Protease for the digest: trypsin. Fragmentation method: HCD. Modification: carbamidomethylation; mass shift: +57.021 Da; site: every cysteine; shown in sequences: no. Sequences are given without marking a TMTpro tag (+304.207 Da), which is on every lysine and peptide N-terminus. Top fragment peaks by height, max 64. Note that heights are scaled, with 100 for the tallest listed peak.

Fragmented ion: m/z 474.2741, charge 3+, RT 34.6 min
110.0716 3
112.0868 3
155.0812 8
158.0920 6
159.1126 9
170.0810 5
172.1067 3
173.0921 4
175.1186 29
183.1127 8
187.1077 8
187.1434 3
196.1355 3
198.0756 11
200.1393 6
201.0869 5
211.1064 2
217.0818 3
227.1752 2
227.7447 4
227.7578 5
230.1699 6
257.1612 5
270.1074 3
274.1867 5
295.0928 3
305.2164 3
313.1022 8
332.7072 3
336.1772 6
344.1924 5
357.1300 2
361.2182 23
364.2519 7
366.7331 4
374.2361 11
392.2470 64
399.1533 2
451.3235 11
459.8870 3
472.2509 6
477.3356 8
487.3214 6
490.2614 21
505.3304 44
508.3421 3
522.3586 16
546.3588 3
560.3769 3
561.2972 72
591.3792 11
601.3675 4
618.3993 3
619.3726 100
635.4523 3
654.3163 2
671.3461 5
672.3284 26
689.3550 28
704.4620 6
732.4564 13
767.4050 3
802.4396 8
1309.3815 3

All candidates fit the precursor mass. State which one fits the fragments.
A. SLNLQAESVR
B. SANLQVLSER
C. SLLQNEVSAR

Option: A; peptide: SLNLQAESVR. Compare the matched b and y ions: 11 for A, 2 for B and 4 for C.

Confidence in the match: 0.99
Peak identities:
112.0868	imm R-NH3
158.0920	y1-NH3
159.1126	int. SV-CO
172.1067	y3-H2O++
173.0921	int. AE-CO
175.1186	y1
187.1077	int. SV
201.0869	int. AE
217.0818	int. ES
257.1612	y2-NH3
274.1867	y2
305.2164	intact tag
336.1772	y6-H2O++
344.1924	y3-NH3
361.2182	y3
364.2519	a1
392.2470	b1
472.2509	y4-H2O
477.3356	a2
487.3214	b2-H2O
490.2614	y4
505.3304	b2
561.2972	y5
591.3792	a3
601.3675	b3-H2O
619.3726	b3
671.3461	y6-H2O
672.3284	y6-NH3
689.3550	y6
704.4620	a4
732.4564	b4
802.4396	y7